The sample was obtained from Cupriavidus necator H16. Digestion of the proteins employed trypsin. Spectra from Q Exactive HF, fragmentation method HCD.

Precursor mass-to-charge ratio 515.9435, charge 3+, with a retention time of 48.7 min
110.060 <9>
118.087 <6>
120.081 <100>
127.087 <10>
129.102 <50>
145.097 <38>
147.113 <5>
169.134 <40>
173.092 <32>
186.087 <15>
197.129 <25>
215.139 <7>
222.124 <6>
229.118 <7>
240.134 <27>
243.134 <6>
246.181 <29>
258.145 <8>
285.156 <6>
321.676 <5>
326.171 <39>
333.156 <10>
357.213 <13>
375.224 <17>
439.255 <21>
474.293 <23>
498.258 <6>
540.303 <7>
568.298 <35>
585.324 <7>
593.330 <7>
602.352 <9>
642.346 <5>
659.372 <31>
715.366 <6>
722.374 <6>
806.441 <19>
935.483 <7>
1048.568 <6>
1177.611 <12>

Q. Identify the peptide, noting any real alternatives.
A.
1. ATPVELEFGQVEKV | 99%

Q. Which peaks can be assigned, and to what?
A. 118.087 -> y1+; 120.081 -> imm F; 145.097 -> a2+; 169.134 -> int(PV-CO); 173.092 -> b2+; 186.087 -> int(GQ); 197.129 -> int(PV); 215.139 -> int(EL-CO); 229.118 -> int(VE); 240.134 -> int(EK-H2O); 243.134 -> int(EL); 246.181 -> y2+; 258.145 -> int(EK); 285.156 -> int(GQV); 321.676 -> y6-NH3++; 326.171 -> int(PVE); 333.156 -> int(FGQ); 357.213 -> y3-H2O+; 375.224 -> y3+; 439.255 -> int(PVEL); 474.293 -> y4+; 498.258 -> b5+; 568.298 -> int(PVELE); 585.324 -> y5-NH3+; 593.330 -> b6-H2O+; 602.352 -> y5+; 642.346 -> y6-NH3+; 659.372 -> y6+; 715.366 -> int(PVELEF); 722.374 -> b7-H2O+; 806.441 -> y7+; 935.483 -> y8+; 1048.568 -> y9+; 1177.611 -> y10+

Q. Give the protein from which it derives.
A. Transcription termination/antitermination protein NusG (nusG, Q0K601), residues 180 to 193.

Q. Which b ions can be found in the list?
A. b2 and b5.

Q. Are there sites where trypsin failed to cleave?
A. 1 found, after K13.